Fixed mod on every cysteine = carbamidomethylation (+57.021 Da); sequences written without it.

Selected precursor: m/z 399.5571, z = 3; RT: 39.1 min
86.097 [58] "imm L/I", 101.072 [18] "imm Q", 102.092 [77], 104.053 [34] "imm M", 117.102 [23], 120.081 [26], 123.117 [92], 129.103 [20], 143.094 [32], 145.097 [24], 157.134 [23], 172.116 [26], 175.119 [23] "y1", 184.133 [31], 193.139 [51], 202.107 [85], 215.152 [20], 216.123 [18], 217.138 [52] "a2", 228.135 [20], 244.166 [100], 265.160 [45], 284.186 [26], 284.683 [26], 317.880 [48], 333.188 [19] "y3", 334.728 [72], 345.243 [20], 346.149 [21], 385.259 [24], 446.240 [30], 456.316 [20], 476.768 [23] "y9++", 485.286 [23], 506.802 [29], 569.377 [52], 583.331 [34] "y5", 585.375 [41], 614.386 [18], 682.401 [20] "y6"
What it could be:
* MLAAQVHIGTR (99%)
PTMs: none; Molecular formula: C51H89N17O14S; Error: -0.1 ppm; Bond coverage: 5 of 10; Protein match: Small ribosomal subunit protein uS2 (Esi_0110_0002, D7FHP2); Residues the ladder does not order: M1-L2, A3-Q5, H7-I8, G9-T10

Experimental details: Biological source: Ectocarpus siliculosus. Sample conditions: strain: Ec32; material: histones from isolated nuclei; extract: acid-extracted histones, SDS-PAGE gel band, protease digest. The peptides come from proteins digested with trypsin. Fragmentation: HCD; instrument: Q Exactive HF-X.